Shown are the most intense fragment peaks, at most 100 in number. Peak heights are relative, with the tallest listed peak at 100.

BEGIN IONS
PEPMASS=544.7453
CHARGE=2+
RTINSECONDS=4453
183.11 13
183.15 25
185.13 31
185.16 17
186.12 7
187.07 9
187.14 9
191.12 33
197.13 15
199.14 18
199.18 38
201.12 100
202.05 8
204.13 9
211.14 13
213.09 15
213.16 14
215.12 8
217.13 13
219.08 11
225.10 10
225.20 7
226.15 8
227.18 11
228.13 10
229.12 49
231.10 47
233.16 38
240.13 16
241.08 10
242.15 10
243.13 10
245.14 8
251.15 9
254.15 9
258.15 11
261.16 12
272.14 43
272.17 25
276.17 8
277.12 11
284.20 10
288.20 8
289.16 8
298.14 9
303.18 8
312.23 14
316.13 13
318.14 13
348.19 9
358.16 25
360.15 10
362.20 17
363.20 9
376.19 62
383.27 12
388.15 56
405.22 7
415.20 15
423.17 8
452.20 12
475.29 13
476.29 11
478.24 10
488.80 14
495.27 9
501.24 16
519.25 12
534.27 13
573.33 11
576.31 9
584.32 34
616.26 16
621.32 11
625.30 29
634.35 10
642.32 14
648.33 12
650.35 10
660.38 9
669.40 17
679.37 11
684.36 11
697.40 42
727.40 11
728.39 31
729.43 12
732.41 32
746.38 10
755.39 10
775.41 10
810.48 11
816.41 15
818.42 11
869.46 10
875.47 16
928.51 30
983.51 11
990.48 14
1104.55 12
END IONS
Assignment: (pyro)-QEFLDIEDP
ID confidence: good
Molecular formula: C49H69N9O19 | Error: +4.7 ppm | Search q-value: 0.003 | Protein match: Metalloproteinase inhibitor 2 (TIMP2, P16035) | Protein positions: 212-220 | Protein's organism: Homo sapiens | Measured neutral mass: 1087.476 Da | Order not shown by the fragments: Q1-E2, I6-E7, D8-P9
Peak assignments: 213.09 (a2), 231.10 (y2), 241.08 (b2), 360.15 (a3), 388.15 (b3), 501.24 (b4), 616.26 (b5)

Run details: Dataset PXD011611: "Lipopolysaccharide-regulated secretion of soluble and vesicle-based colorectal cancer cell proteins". Sample origin: Homo sapiens. Sample conditions: health: colorectal cancer. The peptides come from proteins digested with trypsin. The instrument in this experiment was Q Exactive; ions were fragmented by HCD.